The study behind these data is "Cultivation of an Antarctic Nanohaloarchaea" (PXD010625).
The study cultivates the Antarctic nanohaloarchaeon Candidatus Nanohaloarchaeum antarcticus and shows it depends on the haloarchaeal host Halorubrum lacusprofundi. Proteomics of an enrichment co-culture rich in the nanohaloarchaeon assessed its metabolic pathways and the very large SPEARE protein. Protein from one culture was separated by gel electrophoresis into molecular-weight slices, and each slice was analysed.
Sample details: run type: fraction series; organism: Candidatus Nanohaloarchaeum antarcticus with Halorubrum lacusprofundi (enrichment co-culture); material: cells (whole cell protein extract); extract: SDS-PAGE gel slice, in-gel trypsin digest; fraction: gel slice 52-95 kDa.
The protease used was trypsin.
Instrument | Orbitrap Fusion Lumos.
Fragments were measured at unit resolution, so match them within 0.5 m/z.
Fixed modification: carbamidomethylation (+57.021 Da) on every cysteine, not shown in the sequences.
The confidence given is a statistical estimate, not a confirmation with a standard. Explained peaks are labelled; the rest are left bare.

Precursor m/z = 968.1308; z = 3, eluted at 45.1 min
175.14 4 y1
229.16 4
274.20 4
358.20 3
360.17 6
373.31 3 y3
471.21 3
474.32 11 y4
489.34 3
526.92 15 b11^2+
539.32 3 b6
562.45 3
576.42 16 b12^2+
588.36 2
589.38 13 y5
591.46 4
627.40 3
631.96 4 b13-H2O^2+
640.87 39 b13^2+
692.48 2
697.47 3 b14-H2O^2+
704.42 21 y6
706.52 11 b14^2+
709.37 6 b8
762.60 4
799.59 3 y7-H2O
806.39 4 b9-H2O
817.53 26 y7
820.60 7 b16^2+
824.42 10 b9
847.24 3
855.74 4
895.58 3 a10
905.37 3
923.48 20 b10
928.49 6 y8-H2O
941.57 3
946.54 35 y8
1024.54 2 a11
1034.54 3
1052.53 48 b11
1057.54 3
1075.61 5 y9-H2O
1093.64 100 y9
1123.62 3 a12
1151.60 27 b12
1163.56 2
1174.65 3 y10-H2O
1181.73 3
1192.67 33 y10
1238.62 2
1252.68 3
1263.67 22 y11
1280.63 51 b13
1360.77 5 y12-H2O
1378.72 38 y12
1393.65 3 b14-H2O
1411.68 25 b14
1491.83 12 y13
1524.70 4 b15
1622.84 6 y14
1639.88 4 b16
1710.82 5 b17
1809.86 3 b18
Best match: SGEAGHVADVEVEMIDAVFELDDTVVR - near certain, 99%
Modified residues: none
Formula: C124H196N32O46S
Precursor mass error: +0.1 ppm
Intensity explained: 90%
Backbone bonds with an ion: 19 of 26
Neutral mass: 2901.371 Da
Order not fixed by the main ion series: S1-H6, V7-A8